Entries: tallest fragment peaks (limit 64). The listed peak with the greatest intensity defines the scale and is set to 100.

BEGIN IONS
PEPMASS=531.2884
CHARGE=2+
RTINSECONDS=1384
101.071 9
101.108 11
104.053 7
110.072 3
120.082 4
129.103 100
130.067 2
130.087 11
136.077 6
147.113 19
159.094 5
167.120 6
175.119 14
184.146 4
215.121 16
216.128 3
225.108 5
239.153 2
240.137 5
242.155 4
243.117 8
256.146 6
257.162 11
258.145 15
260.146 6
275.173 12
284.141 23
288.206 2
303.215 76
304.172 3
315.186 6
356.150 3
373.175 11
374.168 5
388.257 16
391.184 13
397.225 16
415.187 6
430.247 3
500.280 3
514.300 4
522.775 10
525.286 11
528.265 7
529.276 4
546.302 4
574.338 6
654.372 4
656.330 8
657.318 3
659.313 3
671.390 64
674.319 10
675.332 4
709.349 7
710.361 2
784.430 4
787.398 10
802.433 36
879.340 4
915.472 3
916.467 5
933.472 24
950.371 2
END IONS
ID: KMMPWLQK (prob. 99%)
PTMs: none | Precursor error: +5.7 ppm | Bond coverage: 7 of 7 | Neutral mass: 1060.562 Da
Peak labels:
101.071  Q immonium
101.108  a1
104.053  M immonium
129.103  y1-H2O
130.087  y1-NH3
147.113  y1
159.094  W immonium
243.117  b2-NH3
256.146  internal-PW-CO
257.162  y2-H2O
258.145  y2-NH3
260.146  b2
275.173  y2
284.141  internal-PW
373.175  b3-H2O
388.257  y3
391.184  b3
397.225  internal-PWL
522.775  prec-NH3^2
525.286  internal-PWLQ
528.265  internal-MPWL
574.338  y4
671.390  y5
674.319  b5
787.398  b6
802.433  y6
933.472  y7

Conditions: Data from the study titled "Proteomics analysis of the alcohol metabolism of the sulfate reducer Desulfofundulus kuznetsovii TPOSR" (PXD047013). Organism(s): Desulfofundulus sp. TPOSR. Conditions of this sample: strain: TPOSR (DSM 110707); genome: GCF_011393055.1; material: cells; treatment: lactate (20 mM) as electron donor; time: mid-exponential phase. The peptides result from digestion with trypsin. Fragmentation was carried out by HCD, with Orbitrap Exploris 480 as the instrument.